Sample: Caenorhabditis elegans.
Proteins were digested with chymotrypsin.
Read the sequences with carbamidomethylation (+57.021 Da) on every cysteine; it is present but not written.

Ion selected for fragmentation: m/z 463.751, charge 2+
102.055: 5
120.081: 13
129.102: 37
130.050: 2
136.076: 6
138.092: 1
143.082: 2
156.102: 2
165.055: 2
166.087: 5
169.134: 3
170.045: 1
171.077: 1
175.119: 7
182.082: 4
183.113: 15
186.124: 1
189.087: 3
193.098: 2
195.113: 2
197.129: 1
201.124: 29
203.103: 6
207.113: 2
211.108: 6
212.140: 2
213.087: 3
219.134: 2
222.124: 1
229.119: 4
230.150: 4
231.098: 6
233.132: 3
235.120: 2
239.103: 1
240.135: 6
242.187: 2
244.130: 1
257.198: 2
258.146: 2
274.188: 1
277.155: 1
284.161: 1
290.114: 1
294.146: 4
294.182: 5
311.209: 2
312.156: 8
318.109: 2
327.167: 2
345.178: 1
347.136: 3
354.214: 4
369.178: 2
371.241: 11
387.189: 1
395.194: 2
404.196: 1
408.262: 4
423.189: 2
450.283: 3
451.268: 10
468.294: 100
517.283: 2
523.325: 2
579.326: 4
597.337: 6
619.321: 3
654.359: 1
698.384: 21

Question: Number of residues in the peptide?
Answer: Its length is 8 residues.

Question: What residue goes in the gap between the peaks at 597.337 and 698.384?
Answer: The gap amounts to 101.047; the matching residue is threonine (T) at residue mass 101.048.

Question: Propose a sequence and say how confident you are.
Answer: EVTEPPVR
Certainty: 99%

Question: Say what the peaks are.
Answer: 102.055 is a_1; 169.134 is PV-CO internal; 175.119 is y_1; 195.113 is PP internal; 197.129 is PV internal; 201.124 is a_2; 203.103 is TE-CO internal; 211.108 is b_2-H2O; 213.087 is TE-H2O internal; 229.119 is b_2; 231.098 is TE internal; 274.188 is y_2; 294.182 is PPV internal; 312.156 is b_3-H2O; 354.214 is y_3-NH3; 371.241 is y_3; 450.283 is y_4-H2O; 451.268 is y_4-NH3; 468.294 is y_4; 579.326 is y_5-H2O; 597.337 is y_5; 698.384 is y_6

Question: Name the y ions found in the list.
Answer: y1, y2, y3, y4, y5 and y6.

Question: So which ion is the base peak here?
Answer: That peak, m/z 468.294, is y_4: the last 4 residues (PPVR), charge 1+.

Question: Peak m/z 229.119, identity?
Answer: mz=229.119; ion=b_2; description=the first 2 residues (EV), charge 1+

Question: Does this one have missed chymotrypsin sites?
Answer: No.